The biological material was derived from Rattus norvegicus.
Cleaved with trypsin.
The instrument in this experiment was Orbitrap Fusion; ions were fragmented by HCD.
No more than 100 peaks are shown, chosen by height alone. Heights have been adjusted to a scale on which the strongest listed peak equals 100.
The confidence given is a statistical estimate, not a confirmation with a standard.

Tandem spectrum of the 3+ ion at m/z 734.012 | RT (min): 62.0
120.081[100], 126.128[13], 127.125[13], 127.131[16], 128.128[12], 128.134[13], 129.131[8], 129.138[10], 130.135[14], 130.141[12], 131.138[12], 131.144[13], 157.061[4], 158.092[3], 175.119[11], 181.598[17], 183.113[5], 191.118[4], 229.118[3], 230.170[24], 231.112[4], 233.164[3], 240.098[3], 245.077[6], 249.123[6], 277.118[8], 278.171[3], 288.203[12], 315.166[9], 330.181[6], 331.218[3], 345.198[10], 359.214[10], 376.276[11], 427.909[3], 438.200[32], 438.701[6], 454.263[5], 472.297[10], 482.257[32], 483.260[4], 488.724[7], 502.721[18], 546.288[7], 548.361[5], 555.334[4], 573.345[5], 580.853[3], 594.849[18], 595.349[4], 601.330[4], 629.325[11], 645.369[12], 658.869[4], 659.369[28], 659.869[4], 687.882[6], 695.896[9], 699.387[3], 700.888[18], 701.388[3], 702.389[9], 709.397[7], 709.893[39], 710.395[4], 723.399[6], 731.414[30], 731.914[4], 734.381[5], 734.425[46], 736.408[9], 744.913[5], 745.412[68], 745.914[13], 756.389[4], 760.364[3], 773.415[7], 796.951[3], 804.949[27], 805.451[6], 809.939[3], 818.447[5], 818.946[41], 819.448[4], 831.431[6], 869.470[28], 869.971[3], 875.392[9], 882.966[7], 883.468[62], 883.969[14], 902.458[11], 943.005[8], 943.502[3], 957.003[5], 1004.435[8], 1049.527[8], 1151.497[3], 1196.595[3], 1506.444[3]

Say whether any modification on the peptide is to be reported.
Yes (a TMT 6/10/11-plex tag on the N-terminus).

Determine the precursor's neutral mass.
2199.014 Da = 3 × (m/z − 1.00728).

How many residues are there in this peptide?
Residue count: 15.

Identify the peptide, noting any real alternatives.
[+229.1629]-DHFMDEFFEQVEEIR [0.99]

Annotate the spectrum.
175.119 is y1, 288.203 is y2, 546.288 is y4, 773.415 is y6, 902.458 is y7, 1049.527 is y8, 1196.595 is y9, 345.198 is b1, 482.257 is b2, 629.325 is b3, 315.166 is b3²⁺, 760.364 is b4, 875.392 is b5, 438.200 is b5²⁺, 1004.435 is b6, 502.721 is b6²⁺, 1151.497 is b7, 158.092 is y1-NH3, 756.389 is y6-NH3, 454.263 is a2, 601.330 is a3, 120.081 is imm F, 230.170 is tag ion, 126.128 is reporter ion, 127.125 is reporter ion, 127.131 is reporter ion, 128.128 is reporter ion, 128.134 is reporter ion, 129.131 is reporter ion, 129.138 is reporter ion, 130.135 is reporter ion, 130.141 is reporter ion, 131.138 is reporter ion, 131.144 is reporter ion, 438.701 is b5²⁺ iso1, 483.260 is b2 iso1

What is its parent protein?
Syntaxin-1B (Stx1b, P61265), residues 26 to 40.